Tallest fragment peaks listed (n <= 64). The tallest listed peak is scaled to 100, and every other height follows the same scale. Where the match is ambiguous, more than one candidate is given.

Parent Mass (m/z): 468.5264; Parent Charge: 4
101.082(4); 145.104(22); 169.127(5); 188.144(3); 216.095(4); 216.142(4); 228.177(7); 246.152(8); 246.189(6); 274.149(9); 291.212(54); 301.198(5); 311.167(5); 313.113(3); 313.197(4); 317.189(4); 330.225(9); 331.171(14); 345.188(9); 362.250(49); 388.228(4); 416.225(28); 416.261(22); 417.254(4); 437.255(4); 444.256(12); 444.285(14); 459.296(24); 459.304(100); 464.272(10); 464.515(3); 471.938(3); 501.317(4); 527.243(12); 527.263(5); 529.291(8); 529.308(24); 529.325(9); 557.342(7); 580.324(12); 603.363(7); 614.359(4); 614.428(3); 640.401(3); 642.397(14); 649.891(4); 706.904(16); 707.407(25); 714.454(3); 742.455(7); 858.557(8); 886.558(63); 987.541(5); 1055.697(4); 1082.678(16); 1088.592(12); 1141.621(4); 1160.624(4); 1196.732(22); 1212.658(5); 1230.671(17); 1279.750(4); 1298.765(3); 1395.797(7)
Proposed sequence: (+144.10)-EGILGK(+144.10)PVNTDPAK(+144.10) (0.99)
PTMs: an iTRAQ 4-plex tag on the N-terminus, an iTRAQ 4-plex tag on K6 and an iTRAQ 4-plex tag on K14; Explained intensity: 57%; Backbone bonds with an ion: 11 of 13
Marked peaks: 274.15 = b1, 291.21 = y1, 330.23 = GK(+144.10) internal, 331.17 = b2, 362.25 = y2, 416.26 = a3, 444.26 = b3, 459.30 = y3, 464.27 = parent-NH3++++, 527.24 = PVNTD internal, 557.34 = b4, 614.36 = b5, 706.90 = b11++, 707.41 = b11++ 13C, 886.56 = b6, 1082.68 = b8, 1196.73 = b9, 1279.75 = b10-H2O, 1395.80 = b11-NH3

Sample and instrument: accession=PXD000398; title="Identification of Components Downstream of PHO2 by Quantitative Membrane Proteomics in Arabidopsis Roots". The sample analysed here came from Arabidopsis thaliana. Recorded for this sample: material: root; fraction: SCX fraction 48. For digestion, trypsin was used. Measurements were performed with TripleTOF 5600 as the instrument.